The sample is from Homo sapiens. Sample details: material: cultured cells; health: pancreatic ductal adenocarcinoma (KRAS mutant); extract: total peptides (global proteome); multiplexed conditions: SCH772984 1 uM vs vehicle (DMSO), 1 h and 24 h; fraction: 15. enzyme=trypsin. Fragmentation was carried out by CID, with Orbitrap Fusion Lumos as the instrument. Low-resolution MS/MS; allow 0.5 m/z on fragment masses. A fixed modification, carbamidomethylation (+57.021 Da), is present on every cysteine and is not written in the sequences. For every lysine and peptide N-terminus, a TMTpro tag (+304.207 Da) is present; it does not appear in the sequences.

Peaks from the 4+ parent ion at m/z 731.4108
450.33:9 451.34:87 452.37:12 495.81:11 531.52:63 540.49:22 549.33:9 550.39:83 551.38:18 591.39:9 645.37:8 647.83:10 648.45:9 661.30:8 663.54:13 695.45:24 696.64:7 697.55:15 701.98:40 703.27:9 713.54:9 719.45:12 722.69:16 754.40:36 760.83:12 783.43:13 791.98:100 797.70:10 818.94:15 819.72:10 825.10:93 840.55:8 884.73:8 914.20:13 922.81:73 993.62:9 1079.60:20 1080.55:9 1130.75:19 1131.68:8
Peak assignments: 451.34 (y1), 452.37 (y1 isotope), 540.49 (b7^2), 550.39 (y2), 551.38 (y2 isotope), 663.54 (y3), 695.45 (b3), 696.64 (b3 isotope), 701.98 (b10^2), 760.83 (y10^2), 783.43 (b11^2), 840.55 (b12^2), 922.81 (y13^2), 1079.60 (b7), 1080.55 (b7 isotope), 1130.75 (b17^2)
Top candidate: YNLPESAPLIYNSFAQFLVK
Certainty: 90%
Chemical formula: C127[13C]14H214N26[15N]4O36 | Monoisotopic mass: 2921.6188 Da | Matched intensity: 48% | Bonds covered: 8 of 19 | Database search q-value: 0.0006 | From protein: 5'-nucleotidase domain-containing protein 1 (NT5DC1, Q5TFE4) | Residues: 24-43 | Precursor neutral mass: 2921.614 Da